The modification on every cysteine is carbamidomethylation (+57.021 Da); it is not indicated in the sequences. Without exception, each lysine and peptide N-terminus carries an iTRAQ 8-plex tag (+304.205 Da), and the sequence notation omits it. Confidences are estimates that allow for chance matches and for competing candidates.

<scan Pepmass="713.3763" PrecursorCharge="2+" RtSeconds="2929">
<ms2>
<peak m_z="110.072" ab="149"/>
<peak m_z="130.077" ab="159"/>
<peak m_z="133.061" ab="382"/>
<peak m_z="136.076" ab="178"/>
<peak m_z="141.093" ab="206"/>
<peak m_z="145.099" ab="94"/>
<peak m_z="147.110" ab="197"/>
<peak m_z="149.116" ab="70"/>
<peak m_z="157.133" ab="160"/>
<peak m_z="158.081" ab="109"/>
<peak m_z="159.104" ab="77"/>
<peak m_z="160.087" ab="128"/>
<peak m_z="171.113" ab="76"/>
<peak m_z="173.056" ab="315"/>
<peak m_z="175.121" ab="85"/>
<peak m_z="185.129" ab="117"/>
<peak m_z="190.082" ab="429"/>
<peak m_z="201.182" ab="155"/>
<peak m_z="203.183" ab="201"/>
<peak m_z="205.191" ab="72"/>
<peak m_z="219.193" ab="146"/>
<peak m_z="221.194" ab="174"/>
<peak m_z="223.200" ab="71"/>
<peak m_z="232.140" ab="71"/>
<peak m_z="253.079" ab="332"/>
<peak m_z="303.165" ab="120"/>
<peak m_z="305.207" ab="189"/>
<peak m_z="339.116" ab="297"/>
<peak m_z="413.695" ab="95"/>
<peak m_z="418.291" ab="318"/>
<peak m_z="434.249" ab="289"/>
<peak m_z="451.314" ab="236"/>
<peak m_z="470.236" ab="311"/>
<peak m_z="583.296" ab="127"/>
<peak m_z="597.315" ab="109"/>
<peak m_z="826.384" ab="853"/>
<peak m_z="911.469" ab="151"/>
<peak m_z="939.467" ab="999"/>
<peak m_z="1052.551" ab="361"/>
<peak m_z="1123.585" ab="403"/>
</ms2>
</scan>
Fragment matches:
mz,ion
133.061,y1
136.076,imm Y
157.133,LA-CO internal
171.113,IG internal
173.056,y2-NH3
185.129,LA internal
190.082,y2
303.165,y3
434.249,b1
597.315,b2
826.384,b4
911.469,a5
939.467,b5
1052.551,b6
1123.585,b7
Match: EYDNLLAIGN
Reliability: confident
Alternative assignments: none
Modified residues: only the fixed ones
Chemical formula: C56[13C]7H100N15[15N]O21
Monoisotopic mass: 1424.7454 Da
Precursor mass error: -5.2 ppm
Explained intensity: 55%
Backbone bonds with an ion: 8 of 9
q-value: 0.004
Taxon: Penaeus vannamei
Observed mass: 1424.738 Da
Residues the ladder does not order: D3-N4

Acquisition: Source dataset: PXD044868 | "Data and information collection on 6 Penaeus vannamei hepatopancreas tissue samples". Material from Penaeus vannamei was analysed. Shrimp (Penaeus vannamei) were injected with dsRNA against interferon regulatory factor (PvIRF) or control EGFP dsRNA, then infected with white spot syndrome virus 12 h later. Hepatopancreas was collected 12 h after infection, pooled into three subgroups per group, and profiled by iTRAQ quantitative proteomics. Recorded for this sample: material: hepatopancreas; treatment: white spot syndrome virus infection; time: 12 h post infection. Proteins were digested with trypsin. The mass spectrometer was Q Exactive HF.